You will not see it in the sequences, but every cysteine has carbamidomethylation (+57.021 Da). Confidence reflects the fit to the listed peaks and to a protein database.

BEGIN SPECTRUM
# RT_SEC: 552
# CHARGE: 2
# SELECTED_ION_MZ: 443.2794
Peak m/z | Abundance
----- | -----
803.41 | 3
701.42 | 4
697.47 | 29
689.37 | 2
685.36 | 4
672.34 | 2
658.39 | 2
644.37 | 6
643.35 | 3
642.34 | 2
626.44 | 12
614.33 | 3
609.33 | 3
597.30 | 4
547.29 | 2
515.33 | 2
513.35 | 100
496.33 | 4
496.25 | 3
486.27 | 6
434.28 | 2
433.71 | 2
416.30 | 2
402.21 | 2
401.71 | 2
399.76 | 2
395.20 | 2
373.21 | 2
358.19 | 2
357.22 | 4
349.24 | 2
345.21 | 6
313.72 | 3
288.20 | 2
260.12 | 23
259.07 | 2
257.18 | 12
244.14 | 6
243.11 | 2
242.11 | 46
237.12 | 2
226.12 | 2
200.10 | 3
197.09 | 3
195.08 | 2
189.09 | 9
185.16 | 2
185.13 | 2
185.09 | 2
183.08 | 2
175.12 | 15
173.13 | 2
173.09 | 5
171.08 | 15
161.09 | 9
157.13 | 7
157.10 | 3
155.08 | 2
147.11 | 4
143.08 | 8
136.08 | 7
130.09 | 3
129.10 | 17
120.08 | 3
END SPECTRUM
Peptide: STAIPIKR 99%
Mods: none
Theoretical neutral mass: 884.5444 Da
Precursor error: -0.1 ppm
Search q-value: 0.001
Precursor neutral mass: 884.544 Da
Order not fixed by the main ion series: I6-K7
Matched peaks: {"y1": 175.12, "y3": 416.30, "y4": 513.35, "y4^2": 257.18, "y5": 626.44, "y5^2": 313.72, "y6": 697.47, "y6^2": 349.24, "y7^2": 399.76, "b2": 189.09, "b3": 260.12, "b4": 373.21, "y4-NH3": 496.33, "b2-H2O": 171.08, "b3-H2O": 242.11, "a2": 161.09, "a4": 345.21, "precursor-H2O^2": 434.28, "int TA-H2O": 155.08, "int AI-CO": 157.13, "int TA": 173.09, "int AI": 185.13}

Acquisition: Protease for the digest: trypsin. Fragmentation was done with HCD.